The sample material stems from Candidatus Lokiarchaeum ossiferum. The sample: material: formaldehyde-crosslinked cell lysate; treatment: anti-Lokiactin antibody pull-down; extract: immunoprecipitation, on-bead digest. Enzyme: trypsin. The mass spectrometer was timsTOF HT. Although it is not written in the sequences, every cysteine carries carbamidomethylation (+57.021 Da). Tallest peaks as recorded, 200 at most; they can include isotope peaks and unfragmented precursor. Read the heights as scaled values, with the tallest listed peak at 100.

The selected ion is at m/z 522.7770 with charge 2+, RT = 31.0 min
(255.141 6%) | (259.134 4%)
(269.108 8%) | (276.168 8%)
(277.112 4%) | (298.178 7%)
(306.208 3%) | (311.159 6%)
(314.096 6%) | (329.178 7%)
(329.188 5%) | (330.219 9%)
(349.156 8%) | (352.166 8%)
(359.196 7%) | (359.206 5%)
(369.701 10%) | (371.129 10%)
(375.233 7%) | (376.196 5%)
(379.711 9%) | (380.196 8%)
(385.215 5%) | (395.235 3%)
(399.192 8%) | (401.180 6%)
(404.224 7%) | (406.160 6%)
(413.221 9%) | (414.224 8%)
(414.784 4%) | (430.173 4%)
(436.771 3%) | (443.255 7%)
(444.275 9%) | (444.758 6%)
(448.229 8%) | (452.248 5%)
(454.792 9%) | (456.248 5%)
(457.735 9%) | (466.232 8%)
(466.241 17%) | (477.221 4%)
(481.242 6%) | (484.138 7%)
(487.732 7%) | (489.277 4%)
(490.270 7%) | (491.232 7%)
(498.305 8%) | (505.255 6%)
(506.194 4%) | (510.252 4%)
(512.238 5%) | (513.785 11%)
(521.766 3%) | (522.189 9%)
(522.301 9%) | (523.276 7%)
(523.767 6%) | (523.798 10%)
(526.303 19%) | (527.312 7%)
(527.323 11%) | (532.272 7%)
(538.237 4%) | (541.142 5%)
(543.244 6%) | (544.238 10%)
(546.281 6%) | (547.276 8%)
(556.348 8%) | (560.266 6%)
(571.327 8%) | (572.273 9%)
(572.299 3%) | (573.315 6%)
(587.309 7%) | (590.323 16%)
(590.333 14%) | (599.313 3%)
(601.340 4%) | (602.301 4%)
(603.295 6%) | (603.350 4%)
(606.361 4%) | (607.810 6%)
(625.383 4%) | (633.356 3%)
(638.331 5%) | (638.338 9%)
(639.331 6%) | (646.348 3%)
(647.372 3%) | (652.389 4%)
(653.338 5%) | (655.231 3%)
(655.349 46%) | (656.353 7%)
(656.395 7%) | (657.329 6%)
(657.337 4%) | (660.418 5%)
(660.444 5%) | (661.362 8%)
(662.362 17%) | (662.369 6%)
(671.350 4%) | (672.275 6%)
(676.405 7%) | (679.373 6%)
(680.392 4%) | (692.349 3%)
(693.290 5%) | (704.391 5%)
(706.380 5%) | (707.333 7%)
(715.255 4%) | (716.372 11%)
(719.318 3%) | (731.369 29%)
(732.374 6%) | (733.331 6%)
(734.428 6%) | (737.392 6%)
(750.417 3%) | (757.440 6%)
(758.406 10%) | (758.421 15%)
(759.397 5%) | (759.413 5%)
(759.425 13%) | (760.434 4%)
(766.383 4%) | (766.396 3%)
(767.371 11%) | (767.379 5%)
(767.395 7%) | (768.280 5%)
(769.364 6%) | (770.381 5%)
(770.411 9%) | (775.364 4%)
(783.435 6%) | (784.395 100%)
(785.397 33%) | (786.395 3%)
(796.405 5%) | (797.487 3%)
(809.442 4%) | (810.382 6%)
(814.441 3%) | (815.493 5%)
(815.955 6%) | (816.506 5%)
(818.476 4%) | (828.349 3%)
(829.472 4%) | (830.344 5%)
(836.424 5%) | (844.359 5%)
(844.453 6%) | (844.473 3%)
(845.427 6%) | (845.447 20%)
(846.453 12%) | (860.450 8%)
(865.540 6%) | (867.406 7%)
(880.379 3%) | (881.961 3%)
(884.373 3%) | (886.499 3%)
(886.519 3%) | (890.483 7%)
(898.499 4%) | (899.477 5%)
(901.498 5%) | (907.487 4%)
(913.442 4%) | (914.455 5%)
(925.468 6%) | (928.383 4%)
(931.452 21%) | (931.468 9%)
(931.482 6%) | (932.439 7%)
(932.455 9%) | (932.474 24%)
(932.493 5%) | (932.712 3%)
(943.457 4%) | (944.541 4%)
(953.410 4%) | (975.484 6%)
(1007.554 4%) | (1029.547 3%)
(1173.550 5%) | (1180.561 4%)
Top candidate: LFEELHTR (0.99)
Formula: C47H73N13O14; Calculated monoisotopic mass: 1043.5400 Da; Precursor mass error: -0.5 ppm; Share of listed intensity explained: 20%; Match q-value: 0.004; Protein: Metallohydrolase (NEF87_002243, A0ABY6HR24); Protein's organism: Candidatus Lokiarchaeum; Measured neutral mass: 1043.539 Da; Stretches of unproven order: T7-R8
Explained peaks:
y2 276.168
y3 413.221
y4 526.303
y5 655.349
y6 784.395
y7 931.468
y7^2 466.232
y2-NH3 259.134
y4-NH3^2 255.141
y5-NH3 638.331
y6-H2O 766.383
y6-NH3 767.371
y7-H2O 913.442
b6-H2O^2 376.196
int FEE 406.160
int ELHT 481.242
y5 M+1 656.353
y6 M+1 785.397
y6 M+2 786.395